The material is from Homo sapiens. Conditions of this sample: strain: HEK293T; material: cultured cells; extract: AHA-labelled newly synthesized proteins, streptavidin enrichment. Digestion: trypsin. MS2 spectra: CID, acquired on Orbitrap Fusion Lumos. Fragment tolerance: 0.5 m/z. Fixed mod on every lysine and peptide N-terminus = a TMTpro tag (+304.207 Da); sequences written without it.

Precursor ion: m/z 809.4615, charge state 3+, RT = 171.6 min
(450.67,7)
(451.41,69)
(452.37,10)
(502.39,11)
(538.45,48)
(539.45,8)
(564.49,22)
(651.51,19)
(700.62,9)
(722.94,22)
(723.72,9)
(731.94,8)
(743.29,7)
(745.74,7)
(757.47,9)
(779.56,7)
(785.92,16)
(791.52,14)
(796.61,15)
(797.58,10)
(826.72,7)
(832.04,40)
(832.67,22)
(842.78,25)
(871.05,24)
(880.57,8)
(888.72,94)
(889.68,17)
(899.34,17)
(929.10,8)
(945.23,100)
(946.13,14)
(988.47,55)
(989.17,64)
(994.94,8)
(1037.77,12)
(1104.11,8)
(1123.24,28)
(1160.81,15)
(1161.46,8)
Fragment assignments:
451.41	y1
452.37	y1 13C
538.45	y2
651.51	y3
722.94	b10-H2O^2
731.94	b10^2
796.61	b11^2
832.04	b12^2
888.72	b13^2
945.23	b14^2
988.47	b15^2
Peptide call: VDTEEWIATIEALLSK (prob. 0.90)
Chemical formula: C98[13C]14H182N20[15N]4O34; Calculated monoisotopic mass: 2425.3601 Da; Mass error: +1.0 ppm; Source protein: Ubiquitin carboxyl-terminal hydrolase 24 (USP24, Q9UPU5); Location: 2186-2201; Taxon: Homo sapiens; Neutral mass: 2425.363 Da; Stretches of unproven order: V1-I10